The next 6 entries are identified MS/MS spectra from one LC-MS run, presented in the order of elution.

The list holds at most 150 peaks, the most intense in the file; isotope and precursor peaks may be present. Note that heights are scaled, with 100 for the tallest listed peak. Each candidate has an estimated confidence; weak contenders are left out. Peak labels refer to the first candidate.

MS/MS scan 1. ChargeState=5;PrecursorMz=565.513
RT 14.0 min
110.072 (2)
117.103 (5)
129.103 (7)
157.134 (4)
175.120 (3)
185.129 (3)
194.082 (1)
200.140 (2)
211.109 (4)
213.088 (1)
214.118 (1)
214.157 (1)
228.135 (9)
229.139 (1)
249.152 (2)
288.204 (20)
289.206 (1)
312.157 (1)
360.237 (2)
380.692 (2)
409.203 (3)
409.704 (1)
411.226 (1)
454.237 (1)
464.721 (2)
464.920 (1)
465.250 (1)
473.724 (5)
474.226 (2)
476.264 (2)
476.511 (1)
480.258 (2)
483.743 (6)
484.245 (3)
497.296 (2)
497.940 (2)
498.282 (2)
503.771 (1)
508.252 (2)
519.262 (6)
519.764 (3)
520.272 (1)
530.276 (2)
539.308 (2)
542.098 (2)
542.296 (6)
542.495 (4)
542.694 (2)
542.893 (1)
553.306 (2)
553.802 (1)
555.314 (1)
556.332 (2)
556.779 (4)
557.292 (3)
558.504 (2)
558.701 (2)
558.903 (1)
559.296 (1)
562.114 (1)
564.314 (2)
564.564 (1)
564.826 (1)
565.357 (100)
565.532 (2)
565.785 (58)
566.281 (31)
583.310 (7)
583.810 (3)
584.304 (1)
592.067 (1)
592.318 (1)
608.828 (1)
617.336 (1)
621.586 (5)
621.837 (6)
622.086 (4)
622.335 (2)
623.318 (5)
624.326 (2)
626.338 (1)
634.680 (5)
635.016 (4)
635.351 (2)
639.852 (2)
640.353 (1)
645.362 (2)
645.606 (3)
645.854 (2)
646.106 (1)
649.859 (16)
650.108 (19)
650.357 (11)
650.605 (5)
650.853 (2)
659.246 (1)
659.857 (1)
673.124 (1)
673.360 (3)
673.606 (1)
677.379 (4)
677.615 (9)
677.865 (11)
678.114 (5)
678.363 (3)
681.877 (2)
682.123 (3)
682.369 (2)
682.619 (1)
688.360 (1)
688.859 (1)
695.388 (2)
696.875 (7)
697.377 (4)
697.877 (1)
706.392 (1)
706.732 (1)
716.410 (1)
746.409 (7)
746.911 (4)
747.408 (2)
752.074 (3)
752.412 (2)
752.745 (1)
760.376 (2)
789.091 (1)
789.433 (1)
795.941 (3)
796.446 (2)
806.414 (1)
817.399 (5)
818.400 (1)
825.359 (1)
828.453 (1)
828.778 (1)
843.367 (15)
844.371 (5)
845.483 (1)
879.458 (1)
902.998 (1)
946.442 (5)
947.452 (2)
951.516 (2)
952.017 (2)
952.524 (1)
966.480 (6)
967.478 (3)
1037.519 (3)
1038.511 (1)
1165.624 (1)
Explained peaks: 228.135 = b2+ | 746.409 = y13++ | 583.310 = y10++ | 696.875 = y12++ | 483.743 = y8++ | 519.262 = y9++ | 966.480 = y8+ | 634.680 = y17+++ | 635.016 = y17+++ iso1 | 697.377 = y12++ iso1 | 677.379 = y18+++ | 746.911 = y13++ iso1 | 211.109 = b2-NH3+ | 1037.519 = y9+ | 519.764 = y9++ iso1 | 484.245 = y8++ iso1 | 175.120 = y1+ | 583.810 = y10++ iso1 | 795.941 = y14++ | 752.074 = y20+++ | 967.478 = y8+ iso1 | 480.258 = internal LTQH | 110.072 = imm. H | 639.852 = y11++ | 752.412 = y20+++ iso1 | 951.516 = y17++ | 249.152 = y4++ | 796.446 = y14++ iso1 | 553.306 = b5-NH3+ | 747.408 = y13++ iso2 | 952.017 = y17++ iso1 | 200.140 = a2+ | 497.940 = y13+++ | 497.296 = y4+ | 635.351 = y17+++ iso2 | 360.237 = y3+ | 617.336 = b11++ | 697.877 = y12++ iso2 | 706.392 = y19+++ | 845.483 = y15++ | 688.360 = y12-NH3++ | 640.353 = y11++ iso1 | 716.410 = b13++ | 752.745 = y20+++ iso2 | 688.859 = y12-NH3++ iso1 | 411.226 = internal PDVV | 562.114 = p-NH3^5 | 626.338 = y5+ | 828.453 = y22+++ | 608.828 = b11-NH3++ | 312.157 = internal PDV | 706.732 = y19+++ iso1 | 902.998 = y16++ | 229.139 = b2+ iso1 | 1165.624 = y10+ | 952.524 = y17++ iso2 | 464.920 = y12+++ | 465.250 = y12+++ iso1
Proposed peptide: VQLTQHSKPDVVVNIKAPNEEHKGR 0.99
Modifications: none
Molecular formula: C122H203N39O38
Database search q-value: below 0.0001
Residues the ladder does not order: V1-Q2, T4-Q5, P18-E20, K23-G24

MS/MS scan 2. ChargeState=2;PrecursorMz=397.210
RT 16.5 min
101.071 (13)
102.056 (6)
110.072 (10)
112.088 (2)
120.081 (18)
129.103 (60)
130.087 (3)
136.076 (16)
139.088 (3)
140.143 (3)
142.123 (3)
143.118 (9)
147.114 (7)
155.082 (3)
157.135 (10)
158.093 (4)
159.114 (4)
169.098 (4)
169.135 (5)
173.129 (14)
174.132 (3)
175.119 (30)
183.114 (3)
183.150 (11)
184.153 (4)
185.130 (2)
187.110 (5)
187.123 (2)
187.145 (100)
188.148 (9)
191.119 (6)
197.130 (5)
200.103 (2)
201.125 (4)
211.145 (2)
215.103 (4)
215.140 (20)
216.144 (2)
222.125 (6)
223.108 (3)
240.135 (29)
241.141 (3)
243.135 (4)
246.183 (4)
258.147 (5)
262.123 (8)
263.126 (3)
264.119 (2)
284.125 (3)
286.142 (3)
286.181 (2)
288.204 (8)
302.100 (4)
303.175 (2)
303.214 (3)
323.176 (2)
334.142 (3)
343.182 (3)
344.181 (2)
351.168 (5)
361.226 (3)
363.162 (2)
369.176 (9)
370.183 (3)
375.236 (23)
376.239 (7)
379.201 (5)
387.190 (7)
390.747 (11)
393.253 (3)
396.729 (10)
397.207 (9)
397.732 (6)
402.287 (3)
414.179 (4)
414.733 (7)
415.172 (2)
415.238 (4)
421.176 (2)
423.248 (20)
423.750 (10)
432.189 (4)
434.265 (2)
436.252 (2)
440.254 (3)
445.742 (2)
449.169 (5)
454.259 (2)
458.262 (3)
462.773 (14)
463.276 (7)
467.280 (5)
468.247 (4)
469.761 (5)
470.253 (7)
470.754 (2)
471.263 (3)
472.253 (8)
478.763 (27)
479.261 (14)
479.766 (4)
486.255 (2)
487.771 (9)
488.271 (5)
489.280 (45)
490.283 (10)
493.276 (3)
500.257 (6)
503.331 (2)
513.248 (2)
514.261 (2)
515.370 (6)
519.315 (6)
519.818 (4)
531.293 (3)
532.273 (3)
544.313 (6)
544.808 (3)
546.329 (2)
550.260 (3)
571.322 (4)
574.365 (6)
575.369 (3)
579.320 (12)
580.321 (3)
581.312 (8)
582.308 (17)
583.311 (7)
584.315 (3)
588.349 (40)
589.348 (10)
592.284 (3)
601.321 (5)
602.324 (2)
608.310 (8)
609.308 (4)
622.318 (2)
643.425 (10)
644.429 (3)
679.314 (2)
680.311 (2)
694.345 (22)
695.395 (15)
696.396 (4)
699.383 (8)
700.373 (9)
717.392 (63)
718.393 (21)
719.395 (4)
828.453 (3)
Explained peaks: 129.103 = y1-H2O+ | 694.345 = y6+ | 120.081 = imm. F | 579.320 = y5+ | 147.114 = y1+ | 187.110 = a2+ | 258.147 = a3+ | 215.103 = b2+ | 246.183 = y2+ | 580.321 = y5+ iso1 | 130.087 = y1-NH3+ | 393.253 = y3+ | 286.142 = b3+
Proposed peptide: VDADFVK 0.90
Modifications: none
Molecular formula: C36H56N8O12
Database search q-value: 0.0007
Residues the ladder does not order: none
Likely co-fragmented peptide: TLEKEVNSLR, 3+, precursor 396.89. Ions: 175.119 = y1+ | 215.140 = b2+ | 288.204 = y2+ | 375.236 = y3+ | 489.280 = y4+ | 588.349 = y5+ | 601.321 = b5+ | 717.392 = y6+

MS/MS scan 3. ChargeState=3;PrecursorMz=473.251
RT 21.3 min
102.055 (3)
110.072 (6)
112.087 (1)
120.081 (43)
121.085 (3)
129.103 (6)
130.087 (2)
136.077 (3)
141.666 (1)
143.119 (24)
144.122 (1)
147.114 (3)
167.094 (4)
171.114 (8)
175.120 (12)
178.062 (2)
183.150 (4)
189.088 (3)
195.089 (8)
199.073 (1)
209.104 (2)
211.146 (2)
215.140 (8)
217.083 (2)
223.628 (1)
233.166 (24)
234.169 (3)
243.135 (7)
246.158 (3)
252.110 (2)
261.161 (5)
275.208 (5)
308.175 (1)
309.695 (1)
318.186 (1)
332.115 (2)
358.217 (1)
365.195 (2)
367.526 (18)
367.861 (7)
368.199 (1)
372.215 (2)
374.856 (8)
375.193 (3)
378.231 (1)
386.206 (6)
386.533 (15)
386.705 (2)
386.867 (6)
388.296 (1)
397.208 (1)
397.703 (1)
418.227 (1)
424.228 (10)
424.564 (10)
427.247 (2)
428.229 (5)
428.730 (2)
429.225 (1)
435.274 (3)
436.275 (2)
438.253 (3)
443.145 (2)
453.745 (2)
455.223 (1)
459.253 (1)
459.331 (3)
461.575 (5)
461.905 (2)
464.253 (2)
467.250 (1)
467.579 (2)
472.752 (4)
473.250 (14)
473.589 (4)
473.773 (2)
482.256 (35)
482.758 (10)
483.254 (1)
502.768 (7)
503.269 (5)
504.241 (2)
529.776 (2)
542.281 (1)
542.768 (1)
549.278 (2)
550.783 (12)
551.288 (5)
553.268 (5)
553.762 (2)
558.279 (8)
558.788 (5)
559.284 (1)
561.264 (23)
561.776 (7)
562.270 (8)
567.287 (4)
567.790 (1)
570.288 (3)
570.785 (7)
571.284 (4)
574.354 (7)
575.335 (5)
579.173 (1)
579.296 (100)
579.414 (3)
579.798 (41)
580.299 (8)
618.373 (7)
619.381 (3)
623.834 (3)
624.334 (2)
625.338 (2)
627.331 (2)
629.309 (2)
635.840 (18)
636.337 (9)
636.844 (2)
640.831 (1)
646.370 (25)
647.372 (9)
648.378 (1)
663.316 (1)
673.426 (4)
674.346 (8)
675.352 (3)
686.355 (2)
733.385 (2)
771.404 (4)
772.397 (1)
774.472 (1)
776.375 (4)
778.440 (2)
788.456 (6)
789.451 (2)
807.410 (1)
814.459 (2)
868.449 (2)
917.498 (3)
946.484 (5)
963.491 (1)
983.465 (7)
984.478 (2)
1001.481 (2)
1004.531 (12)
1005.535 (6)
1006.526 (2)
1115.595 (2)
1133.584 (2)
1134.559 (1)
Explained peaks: 579.296 = y10++ | 120.081 = imm. F | 579.798 = y10++ iso1 | 482.256 = y8++ | 233.166 = a2+ | 367.526 = y9+++ | 635.840 = y11++ | 386.533 = y10+++ | 473.250 = p+++ | 550.783 = y9++ | 175.120 = y1+ | 424.228 = y11+++ | 424.564 = y11+++ iso1 | 482.758 = y8++ iso1 | 636.337 = y11++ iso1 | 580.299 = y10++ iso2 | 195.089 = internal GH | 570.785 = y10-NH3++ | 367.861 = y9+++ iso1 | 110.072 = imm. H | 386.867 = y10+++ iso1 | 261.161 = b2+ | 551.288 = y9++ iso1 | 946.484 = y8-NH3+ | 473.589 = p+++ iso1 | 167.094 = internal GH-CO | 571.284 = y10-NH3++ iso1 | 776.375 = y6-NH3+ | 102.055 = imm. E | 121.085 = imm. F iso1 | 570.288 = y10-H2O++ | 234.169 = a2+ iso1 | 365.195 = internal LGHG | 252.110 = internal GHG | 627.331 = y11-NH3++ | 629.309 = y5-NH3+ | 636.844 = y11++ iso2 | 453.745 = y7++ | 467.579 = p-NH3+++ | 368.199 = y9+++ iso2 | 223.628 = y3++ | 429.225 = y3-NH3+ | 467.250 = p-H2O+++ | 112.087 = imm. R-NH3 | 318.186 = b3+ | 308.175 = internal LGH
Proposed peptide: FLGHGLFAERDR 0.99
Modifications: none
Molecular formula: C64H96N20O17
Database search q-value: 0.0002
Residues the ladder does not order: L6-E9, R10-D11
Likely co-fragmented peptide: GLLESEDVDAIKK, 3+, precursor 472.93. Ions: 147.114 = y1+ | 171.114 = b2+ | 275.208 = y2+ | 388.296 = y3+ | 459.331 = y4+ | 673.426 = y6+ | 788.456 = y7+ | 917.498 = y8+ | 1004.531 = y9+

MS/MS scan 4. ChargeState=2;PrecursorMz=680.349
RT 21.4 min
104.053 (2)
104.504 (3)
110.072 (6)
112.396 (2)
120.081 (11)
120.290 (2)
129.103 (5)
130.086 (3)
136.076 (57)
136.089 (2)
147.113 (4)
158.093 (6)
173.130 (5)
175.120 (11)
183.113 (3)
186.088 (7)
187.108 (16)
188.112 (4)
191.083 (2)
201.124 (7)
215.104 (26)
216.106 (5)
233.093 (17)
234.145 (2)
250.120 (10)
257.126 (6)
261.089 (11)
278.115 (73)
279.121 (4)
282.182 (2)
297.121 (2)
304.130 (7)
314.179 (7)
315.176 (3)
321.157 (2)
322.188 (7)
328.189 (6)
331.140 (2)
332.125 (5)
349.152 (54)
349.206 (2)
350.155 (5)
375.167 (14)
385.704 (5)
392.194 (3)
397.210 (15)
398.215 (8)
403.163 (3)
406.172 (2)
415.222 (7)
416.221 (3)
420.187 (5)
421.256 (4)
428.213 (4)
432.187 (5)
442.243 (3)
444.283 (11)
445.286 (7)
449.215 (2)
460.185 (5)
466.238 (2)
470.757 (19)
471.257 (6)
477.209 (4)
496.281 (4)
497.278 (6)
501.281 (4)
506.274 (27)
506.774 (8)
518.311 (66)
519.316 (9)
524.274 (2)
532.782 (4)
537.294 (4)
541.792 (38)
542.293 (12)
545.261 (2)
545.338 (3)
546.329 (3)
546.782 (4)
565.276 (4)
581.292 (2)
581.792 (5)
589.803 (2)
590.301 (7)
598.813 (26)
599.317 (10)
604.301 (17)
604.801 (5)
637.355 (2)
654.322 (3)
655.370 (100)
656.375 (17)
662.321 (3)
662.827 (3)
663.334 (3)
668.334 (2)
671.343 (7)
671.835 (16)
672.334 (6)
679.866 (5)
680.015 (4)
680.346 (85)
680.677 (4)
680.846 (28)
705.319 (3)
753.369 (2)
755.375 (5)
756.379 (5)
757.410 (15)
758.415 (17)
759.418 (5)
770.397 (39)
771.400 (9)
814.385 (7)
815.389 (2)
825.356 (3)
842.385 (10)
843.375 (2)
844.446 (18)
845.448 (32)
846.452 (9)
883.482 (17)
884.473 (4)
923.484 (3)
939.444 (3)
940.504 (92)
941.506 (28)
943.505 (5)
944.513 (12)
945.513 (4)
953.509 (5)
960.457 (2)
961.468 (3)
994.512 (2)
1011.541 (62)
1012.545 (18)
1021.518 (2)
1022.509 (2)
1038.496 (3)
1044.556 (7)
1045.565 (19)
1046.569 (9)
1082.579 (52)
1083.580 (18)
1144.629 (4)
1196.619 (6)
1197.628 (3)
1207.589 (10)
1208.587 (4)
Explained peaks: 655.370 = y5+ | 940.504 = y8+ | 680.346 = p++ | 278.115 = b2+ | 518.311 = y4+ | 1011.541 = y9+ | 136.076 = imm. Y | 349.152 = b3+ | 1082.579 = y10+ | 770.397 = y6+ | 541.792 = y10++ | 680.846 = p++ iso1 | 941.506 = y8+ iso1 | 506.274 = y9++ | 598.813 = y11++ | 470.757 = y8++ | 1083.580 = y10+ iso1 | 1012.545 = y9+ iso1 | 883.482 = y7+ | 656.375 = y5+ iso1 | 671.835 = p-NH3++ | 542.293 = y10++ iso1 | 261.089 = b2-NH3+ | 120.081 = imm. F | 175.120 = y1+ | 842.385 = b8+ | 599.317 = y11++ iso1 | 250.120 = a2+ | 771.400 = y6+ iso1 | 519.316 = y4+ iso1 | 506.774 = y9++ iso1 | 186.088 = internal NA | 590.301 = b6+ | 814.385 = a8+ | 322.188 = y2+ | 671.343 = p-H2O++ | 158.093 = y1-NH3+ | 110.072 = imm. H | 1196.619 = y11+ | 471.257 = y8++ iso1 | 672.334 = p-NH3++ iso1 | 257.126 = internal NAA | 350.155 = b3+ iso1 | 420.187 = b4+ | 332.125 = b3-NH3+ | 385.704 = y6++ | 460.185 = b5-NH3+ | 279.121 = b2+ iso1 | 477.209 = b5+ | 532.782 = y10-H2O++ | 421.256 = y3+ | 501.281 = y4-NH3+ | 825.356 = b8-NH3+ | 1197.628 = y11+ iso1 | 705.319 = b7+ | 923.484 = y8-NH3+ | 1038.496 = b10+ | 442.243 = y7++ | 392.194 = a4+ | 403.163 = b4-NH3+ | 939.444 = b9+ | 815.389 = a8+ iso1 | 753.369 = y6-NH3+ | 331.140 = b3-H2O+ | 994.512 = y9-NH3+ | 321.157 = a3+ | 449.215 = a5+
Proposed peptide: YNAAGLDHPVFR 0.99
Modifications: none
Molecular formula: C62H90N18O17
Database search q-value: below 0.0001
Residues the ladder does not order: none
Likely co-fragmented peptide: DVVTVSPDTPISK, 2+, precursor 679.37. Ions: 147.113 = y1+ | 215.104 = b2+ | 234.145 = y2+ | 415.222 = b4+ | 444.283 = y4+ | 757.410 = y7+ | 844.446 = y8+ | 1044.556 = y10+

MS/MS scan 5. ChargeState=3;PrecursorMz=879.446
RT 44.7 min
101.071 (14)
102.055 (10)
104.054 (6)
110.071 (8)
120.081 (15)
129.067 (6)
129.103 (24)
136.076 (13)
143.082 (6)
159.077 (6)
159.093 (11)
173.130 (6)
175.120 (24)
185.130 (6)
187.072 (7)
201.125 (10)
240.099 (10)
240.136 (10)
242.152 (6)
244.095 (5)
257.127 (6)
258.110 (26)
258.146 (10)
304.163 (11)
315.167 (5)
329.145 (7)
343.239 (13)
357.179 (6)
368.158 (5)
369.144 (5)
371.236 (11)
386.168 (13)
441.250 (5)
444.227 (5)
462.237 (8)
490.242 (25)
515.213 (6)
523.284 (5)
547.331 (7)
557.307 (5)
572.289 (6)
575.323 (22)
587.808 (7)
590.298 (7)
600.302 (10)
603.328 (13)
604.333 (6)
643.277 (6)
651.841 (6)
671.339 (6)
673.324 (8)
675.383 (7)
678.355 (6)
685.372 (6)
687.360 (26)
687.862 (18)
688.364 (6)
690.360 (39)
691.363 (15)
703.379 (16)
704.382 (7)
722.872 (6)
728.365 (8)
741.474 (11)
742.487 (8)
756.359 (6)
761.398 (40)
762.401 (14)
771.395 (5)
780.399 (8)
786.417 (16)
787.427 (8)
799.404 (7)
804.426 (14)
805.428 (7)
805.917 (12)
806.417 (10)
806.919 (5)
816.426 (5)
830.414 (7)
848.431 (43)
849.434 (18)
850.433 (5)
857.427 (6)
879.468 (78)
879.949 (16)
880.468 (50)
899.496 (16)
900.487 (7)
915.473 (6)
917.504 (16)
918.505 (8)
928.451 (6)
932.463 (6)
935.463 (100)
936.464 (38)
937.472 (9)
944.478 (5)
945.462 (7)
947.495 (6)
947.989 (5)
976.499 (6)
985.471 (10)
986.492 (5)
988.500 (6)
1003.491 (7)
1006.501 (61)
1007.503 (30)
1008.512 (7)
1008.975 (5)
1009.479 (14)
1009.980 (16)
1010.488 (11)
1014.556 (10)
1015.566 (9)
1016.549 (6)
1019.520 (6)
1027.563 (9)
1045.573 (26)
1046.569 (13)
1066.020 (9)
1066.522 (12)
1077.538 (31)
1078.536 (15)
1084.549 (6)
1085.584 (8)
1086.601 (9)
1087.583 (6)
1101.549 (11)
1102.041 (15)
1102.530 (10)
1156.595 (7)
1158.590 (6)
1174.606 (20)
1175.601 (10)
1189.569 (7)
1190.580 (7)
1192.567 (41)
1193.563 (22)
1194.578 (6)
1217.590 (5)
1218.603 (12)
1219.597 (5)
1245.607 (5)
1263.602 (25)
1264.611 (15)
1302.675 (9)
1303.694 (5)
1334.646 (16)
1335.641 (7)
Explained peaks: 935.463 = y8+ | 1006.501 = y9+ | 848.431 = y7+ | 1192.567 = y11+ | 761.398 = y6+ | 690.360 = y5+ | 936.464 = y8+ iso1 | 1077.538 = y10+ | 1007.503 = y9+ iso1 | 258.110 = internal QE | 1045.573 = b11+ | 490.242 = y3+ | 1263.602 = y12+ | 175.120 = y1+ | 575.323 = b6+ | 1193.563 = y11+ iso1 | 1174.606 = b12+ | 849.434 = y7+ iso1 | 703.379 = b8+ | 1334.646 = y13+ | 786.417 = b9-H2O+ | 899.496 = b10-H2O+ | 1078.536 = y10+ iso1 | 1264.611 = y12+ iso1 | 120.081 = imm. F | 691.363 = y5+ iso1 | 101.071 = imm. Q | 762.401 = y6+ iso1 | 804.426 = b9+ | 386.168 = internal QEQ | 1046.569 = b11+ iso1 | 603.328 = y4+ | 1218.603 = y24++ | 159.093 = imm. W | 304.163 = y2+ | 201.125 = b2+ | 1175.601 = b12+ iso1 | 240.099 = internal QE-H2O | 102.055 = imm. E | 240.136 = b3-H2O+ | 258.146 = b3+ | 937.472 = y8+ iso2 | 1302.675 = b13+ | 1027.563 = b11-H2O+ | 787.427 = b9-H2O+ iso1 | 1008.512 = y9+ iso2 | 1335.641 = y13+ iso1 | 1156.595 = b12-H2O+ | 547.331 = a6+ | 329.145 = internal EQA | 830.414 = y7-H2O+ | 675.383 = a8+ | 704.382 = b8+ iso1 | 187.072 = internal AD | 805.428 = b9+ iso1 | 143.082 = internal AA | 685.372 = b8-H2O+ | 129.067 = internal GA | 159.077 = internal AS | 173.130 = a2+ | 604.333 = y4+ iso1 | 242.152 = internal LQ | 315.167 = internal SGLG | 557.307 = b6-H2O+ | 850.433 = y7+ iso2 | 368.158 = internal QEQ-H2O
Proposed peptide: ISGLGFGATLQEQAADAASSASLWER 0.99
Modifications: none
Molecular formula: C114H178N32O40
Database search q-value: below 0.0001
Residues the ladder does not order: I1-S2, L4-F6, G7-A8, L10-Q11

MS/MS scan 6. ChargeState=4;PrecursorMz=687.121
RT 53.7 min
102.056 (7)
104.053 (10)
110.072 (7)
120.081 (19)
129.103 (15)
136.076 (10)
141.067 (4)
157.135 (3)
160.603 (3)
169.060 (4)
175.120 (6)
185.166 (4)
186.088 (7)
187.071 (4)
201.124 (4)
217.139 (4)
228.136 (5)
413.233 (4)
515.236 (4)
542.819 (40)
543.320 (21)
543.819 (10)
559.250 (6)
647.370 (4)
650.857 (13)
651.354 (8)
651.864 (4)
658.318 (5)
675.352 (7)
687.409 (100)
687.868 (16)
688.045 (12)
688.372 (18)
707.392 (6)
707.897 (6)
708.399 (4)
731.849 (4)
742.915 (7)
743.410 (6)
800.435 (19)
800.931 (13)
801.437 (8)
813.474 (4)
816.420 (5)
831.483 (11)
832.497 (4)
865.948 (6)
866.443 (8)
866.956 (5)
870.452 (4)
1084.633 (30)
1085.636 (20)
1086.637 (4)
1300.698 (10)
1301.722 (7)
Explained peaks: 542.819 = y9++ | 1084.633 = y9+ | 543.320 = y9++ iso1 | 1085.636 = y9+ iso1 | 800.435 = y14++ | 800.931 = y14++ iso1 | 650.857 = y11++ | 831.483 = y6+ | 104.053 = imm. M | 1300.698 = y11+ | 136.076 = imm. Y | 543.819 = y9++ iso2 | 651.354 = y11++ iso1 | 866.443 = y15++ iso1 | 801.437 = y14++ iso2 | 742.915 = y13++ | 675.352 = b7+ | 102.056 = imm. E | 186.088 = b2+ | 175.120 = y1+ | 865.948 = y15++ | 707.392 = y12++ | 743.410 = y13++ iso1 | 559.250 = b6-NH3+ | 707.897 = y12++ iso1 | 228.136 = internal LN | 658.318 = b7-NH3+ | 169.060 = b2-NH3+ | 813.474 = y6-H2O+ | 201.124 = internal IS | 708.399 = y12++ iso2 | 1086.637 = y9+ iso2 | 187.071 = internal DA
Proposed peptide: ANGGYLVLNLMDAISEPGVWQTLKR 0.90
Modifications: none
Molecular formula: C123H197N33O36S
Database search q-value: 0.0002
Residues the ladder does not order: A1-N2, G3-V7, L8-L10, S15-E16, P17-V19, W20-K24

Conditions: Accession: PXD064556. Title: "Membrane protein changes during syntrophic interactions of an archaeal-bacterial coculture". The study's record names Nitratidesulfovibrio vulgaris str. Hildenborough and Methanococcus maripaludis S2. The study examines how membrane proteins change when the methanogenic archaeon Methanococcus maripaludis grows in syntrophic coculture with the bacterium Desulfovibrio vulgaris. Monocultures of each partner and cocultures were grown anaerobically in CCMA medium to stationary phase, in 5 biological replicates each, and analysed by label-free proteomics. Sample conditions: material: whole cells; medium: CCMA medium, anaerobic, 37 °C; time: stationary phase. The proteins underwent trypsin digestion. These are HCD spectra acquired on Orbitrap Exploris 480.